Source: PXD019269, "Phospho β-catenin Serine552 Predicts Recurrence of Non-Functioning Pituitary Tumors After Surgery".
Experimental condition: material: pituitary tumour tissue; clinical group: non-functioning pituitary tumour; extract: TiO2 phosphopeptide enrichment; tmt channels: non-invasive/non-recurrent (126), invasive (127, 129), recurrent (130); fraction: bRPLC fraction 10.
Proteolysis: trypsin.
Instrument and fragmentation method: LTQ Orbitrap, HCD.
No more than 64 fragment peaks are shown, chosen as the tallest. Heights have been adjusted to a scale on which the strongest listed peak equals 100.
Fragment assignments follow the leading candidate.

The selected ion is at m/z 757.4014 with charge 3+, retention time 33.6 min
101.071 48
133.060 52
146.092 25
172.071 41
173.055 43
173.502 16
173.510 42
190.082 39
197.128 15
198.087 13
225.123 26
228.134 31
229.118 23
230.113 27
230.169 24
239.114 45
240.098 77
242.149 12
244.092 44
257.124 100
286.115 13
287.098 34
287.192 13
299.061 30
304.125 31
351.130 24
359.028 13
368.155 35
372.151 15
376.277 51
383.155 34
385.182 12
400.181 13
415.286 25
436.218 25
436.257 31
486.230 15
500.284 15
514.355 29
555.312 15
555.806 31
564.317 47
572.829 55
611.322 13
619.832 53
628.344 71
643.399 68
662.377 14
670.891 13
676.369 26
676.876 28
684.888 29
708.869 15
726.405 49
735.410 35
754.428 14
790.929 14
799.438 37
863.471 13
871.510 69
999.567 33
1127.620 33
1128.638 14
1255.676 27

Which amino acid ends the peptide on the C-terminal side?
Asparagine, N.

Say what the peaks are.
133.060 y1; 190.082 y2; 304.125 y3; 415.286 b2; 514.355 b3; 643.399 b4; 871.510 b6; 436.257 b6++; 999.567 b7; 500.284 b7++; 1127.620 b8; 564.317 b8++; 1255.676 b9; 628.344 b9++; 684.888 b10++; 735.410 b11++; 799.438 b12++; 863.471 b13++; 172.071 y2-H2O; 173.055 y2-NH3; 286.115 y3-H2O; 287.098 y3-NH3; 400.181 y4-NH3; 555.312 b8-H2O++; 555.806 b8-NH3++; 619.832 b9-NH3++; 676.369 b10-NH3++; 726.405 b11-H2O++; 790.929 b12-NH3++; 228.134 internal LN; 229.118 internal VE; 230.113 internal TQ; 242.149 internal QL; 244.092 internal DQ; 257.124 internal QQ; 372.151 internal DQQ; 385.182 internal QQQ; 486.230 internal TQQQ; 101.071 imm(Q); 230.169 intact tag; 676.876 b10-NH3++ isotope

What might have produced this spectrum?
- GK[TMT6plex]VEIDQQQLTQQQLNGN, firm

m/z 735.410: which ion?
What appears at m/z 735.410 is b11++, namely the first 11 residues (GKVEIDQQQLT), charge 2+.

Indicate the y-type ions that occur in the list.
y1, y2 and y3.